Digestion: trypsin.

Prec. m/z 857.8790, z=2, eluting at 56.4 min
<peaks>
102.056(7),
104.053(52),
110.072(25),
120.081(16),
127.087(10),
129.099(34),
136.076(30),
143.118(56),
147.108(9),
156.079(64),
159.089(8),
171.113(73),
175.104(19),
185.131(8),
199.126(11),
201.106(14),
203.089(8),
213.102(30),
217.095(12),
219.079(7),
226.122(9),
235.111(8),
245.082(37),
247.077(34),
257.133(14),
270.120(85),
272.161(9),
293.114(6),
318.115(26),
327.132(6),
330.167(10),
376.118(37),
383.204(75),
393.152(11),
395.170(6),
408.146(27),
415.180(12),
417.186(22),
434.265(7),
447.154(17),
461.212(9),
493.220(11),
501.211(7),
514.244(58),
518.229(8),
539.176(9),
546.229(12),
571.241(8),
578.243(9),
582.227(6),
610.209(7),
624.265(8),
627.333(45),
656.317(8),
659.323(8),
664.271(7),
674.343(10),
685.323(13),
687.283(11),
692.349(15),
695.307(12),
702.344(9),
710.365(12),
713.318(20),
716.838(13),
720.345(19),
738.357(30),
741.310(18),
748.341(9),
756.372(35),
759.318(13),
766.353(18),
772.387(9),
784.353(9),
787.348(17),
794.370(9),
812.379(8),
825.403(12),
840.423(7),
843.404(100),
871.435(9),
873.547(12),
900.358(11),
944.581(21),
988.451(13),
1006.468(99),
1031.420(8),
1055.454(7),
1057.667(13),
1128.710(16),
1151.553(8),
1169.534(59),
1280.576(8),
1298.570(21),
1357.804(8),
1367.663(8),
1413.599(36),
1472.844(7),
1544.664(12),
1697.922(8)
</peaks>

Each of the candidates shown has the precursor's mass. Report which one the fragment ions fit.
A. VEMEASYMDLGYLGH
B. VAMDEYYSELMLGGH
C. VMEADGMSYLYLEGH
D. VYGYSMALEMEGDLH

Option: B; peptide: VAMDEYYSELMLGGH. b and y ions matched in the spectrum: 2 for A, 16 for B, 4 for C and 1 for D.

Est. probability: 0.99
Annotation: 102.056 immonium E | 104.053 immonium M | 110.072 immonium H | 136.076 immonium Y | 143.118 a2 | 156.079 y1 | 171.113 b2 | 213.102 y2 | 219.079 int MD-CO | 247.077 int MD | 270.120 y3 | 293.114 int EY | 318.115 int AMD | 330.167 int SEL | 376.118 int MDE | 383.204 y4 | 417.186 b4 | 447.154 int AMDE | 514.244 y5 | 518.229 a5 | 546.229 b5 | 627.333 y6 | 738.357 y7-H2O | 756.372 y7 | 825.403 y8-H2O | 843.404 y8 | 988.451 y9-H2O | 1006.468 y9 | 1169.534 y10 | 1280.576 y11-H2O | 1298.570 y11 | 1413.599 y12 | 1544.664 y13